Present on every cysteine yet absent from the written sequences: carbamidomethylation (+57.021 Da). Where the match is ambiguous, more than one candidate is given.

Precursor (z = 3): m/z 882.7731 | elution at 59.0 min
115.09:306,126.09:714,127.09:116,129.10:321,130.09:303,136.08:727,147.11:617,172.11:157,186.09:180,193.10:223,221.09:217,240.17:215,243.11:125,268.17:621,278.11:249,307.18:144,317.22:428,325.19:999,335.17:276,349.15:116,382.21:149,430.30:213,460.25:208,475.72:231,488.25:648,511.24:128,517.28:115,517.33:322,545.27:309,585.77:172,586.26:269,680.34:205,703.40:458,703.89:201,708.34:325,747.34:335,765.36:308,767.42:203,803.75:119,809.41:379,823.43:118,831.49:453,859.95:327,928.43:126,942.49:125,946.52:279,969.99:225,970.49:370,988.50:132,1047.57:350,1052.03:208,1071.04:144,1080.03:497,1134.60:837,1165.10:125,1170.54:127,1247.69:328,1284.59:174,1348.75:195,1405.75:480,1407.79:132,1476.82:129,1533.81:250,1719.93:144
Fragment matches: 147.11 is y(1) +K, 317.22 is y(3) +GI, 430.30 is y(4) +L, 517.33 is y(5) +S, 703.40 is y(7) +GE, 831.49 is y(8) +K, 946.52 is y(9) +D, 1047.57 is y(10) +T, 1134.60 is y(11) +S, 1247.69 is y(12) +L, 1348.75 is y(13) +T, 1405.75 is y(14) +G, 1533.81 is y(16) +GA, 767.42 is y(16)^2, 859.95 is y(18)^2 +GQ, 969.99 is y(20)^2 +GY, 1080.03 is y(22)^2 +GY, 488.25 is b(4), 545.27 is b(5) +G, 708.34 is b(6) +Y, 765.36 is b(7) +G, 928.43 is b(8) +Y, 585.77 is b(11)^2 +GQG, 129.10 is y(1)-18, 130.09 is y(1)-17, 1071.04 is y(22)-18^2, 747.34 is b(7)-18, 460.25 is a(4), 517.28 is a(5), 680.34 is a(6), 186.09 is GQ internal, 193.10 is GY-28 internal, 221.09 is GY internal, 243.11 is GQG internal, 278.11 is GYG internal, 349.15 is YGQ internal, 136.08 is Y immonium, 970.49 is y(20)^2 13C
Proposed sequence: (ac)-YGPKGYGYGQGAGTLSTDKGESLGIK [firm]
Protein: Cysteine and glycine-rich protein 1 (CSRP1, P21291) | Organism: Homo sapiens | Precursor neutral mass: 2645.297 Da

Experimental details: The biological material was derived from Homo sapiens. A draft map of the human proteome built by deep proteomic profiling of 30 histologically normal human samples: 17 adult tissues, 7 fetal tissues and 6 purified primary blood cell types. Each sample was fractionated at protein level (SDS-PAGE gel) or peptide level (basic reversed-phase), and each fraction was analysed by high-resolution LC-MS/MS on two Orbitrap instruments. Experimental condition: clinical group: histologically normal; time: adult; material: urinary bladder; extract: SDS-PAGE gel protein fractionation; method: gel fractionation, LTQ Orbitrap Elite; fraction: 20. Proteolysis was carried out with trypsin. MS2 fragmentation method: HCD.